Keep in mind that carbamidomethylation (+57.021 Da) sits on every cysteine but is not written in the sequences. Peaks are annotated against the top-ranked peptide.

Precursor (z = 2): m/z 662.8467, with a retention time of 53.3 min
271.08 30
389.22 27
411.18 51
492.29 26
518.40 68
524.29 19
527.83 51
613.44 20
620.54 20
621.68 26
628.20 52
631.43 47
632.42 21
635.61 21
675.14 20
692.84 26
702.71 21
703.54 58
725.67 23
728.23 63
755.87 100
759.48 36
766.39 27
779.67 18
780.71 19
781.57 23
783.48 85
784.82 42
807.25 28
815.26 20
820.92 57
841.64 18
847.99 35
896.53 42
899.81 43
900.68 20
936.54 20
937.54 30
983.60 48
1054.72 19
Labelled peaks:
- 271.08: b2
- 389.22: y3
- 411.18: b4-18
- 492.29: y8^2
- 518.40: y4
- 524.29: b5-18
- 527.83: y9^2
- 766.39: y6-17
- 783.48: y6
- 807.25: b7
- 896.53: y7
- 936.54: b8
- 983.60: y8
- 1054.72: y9
Best candidate: (fo)-IEASLQHEITR
Match confidence: 0.85
Other contenders: anything else (confidence 0.15)
Molecular formula: C56H93N17O20
Calculated mass: 1323.6783 Da
Backbone bonds with an ion: 6 of 10
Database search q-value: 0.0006
Measured neutral mass: 1323.679 Da
Order not shown by the fragments: I1-E2, Q6-H7, I9-R11

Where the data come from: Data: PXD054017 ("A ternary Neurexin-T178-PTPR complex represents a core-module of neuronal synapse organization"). Species in the dataset: Mus musculus and Rattus norvegicus. Recorded for this sample: material: brain membrane fraction; treatment: affinity purification with anti-RTN4R; method: Orbitrap Elite, CID top10. Proteolysis was carried out with trypsin. Low-resolution MS/MS; allow 0.5 m/z on fragment masses.